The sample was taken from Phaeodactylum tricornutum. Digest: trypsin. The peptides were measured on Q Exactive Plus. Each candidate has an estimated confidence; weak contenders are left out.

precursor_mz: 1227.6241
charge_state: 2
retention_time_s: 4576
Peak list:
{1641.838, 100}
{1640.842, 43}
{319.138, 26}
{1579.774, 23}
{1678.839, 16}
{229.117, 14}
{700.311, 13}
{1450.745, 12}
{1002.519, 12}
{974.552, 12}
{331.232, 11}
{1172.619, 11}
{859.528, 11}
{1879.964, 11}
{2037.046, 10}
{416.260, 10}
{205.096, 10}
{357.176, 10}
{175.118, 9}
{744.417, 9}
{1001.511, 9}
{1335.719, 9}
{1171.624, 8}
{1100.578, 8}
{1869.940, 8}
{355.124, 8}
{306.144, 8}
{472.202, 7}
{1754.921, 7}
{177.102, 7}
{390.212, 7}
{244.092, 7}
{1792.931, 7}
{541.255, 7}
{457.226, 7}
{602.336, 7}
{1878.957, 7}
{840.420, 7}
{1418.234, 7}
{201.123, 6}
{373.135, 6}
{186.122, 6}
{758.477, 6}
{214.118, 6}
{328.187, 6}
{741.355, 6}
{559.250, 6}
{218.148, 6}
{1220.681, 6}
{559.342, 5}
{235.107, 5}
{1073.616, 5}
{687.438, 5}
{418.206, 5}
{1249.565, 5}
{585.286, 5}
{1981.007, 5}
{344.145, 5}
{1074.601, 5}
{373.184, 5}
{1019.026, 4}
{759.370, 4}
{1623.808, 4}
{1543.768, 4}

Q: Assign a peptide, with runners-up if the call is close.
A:
1. GFNVGTSLVEDDFVDTAKEVLAK - very high

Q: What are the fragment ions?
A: 177.102 -> a2 | 201.123 -> y2-NH3 | 205.096 -> b2 | 218.148 -> y2 | 319.138 -> b3 | 331.232 -> y3 | 344.145 -> VED internal | 390.212 -> a4 | 418.206 -> b4 | 457.226 -> b5-H2O | 559.250 -> b6-NH3 | 559.342 -> y5 | 602.336 -> y11-NH3++ | 687.438 -> y6 | 758.477 -> y7 | 759.370 -> b8-NH3 | 859.528 -> y8 | 974.552 -> y9 | 1019.026 -> y19++ | 1073.616 -> y10 | 1220.681 -> y11 | 1335.719 -> y12 | 1450.745 -> y13 | 1579.774 -> y14 | 1678.839 -> y15 | 1878.957 -> y17 | 1879.964 -> y17 iso1 | 2037.046 -> y19

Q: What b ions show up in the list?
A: b2, b3 and b4.

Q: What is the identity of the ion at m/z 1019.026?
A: m/z 1019.026 is due to y19++, that is, the last 19 residues (GTSLVEDDFVDTAKEVLAK), charge 2+.

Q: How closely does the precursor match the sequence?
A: That is an error of +0.4 ppm, since the calculated m/z is 1227.6236.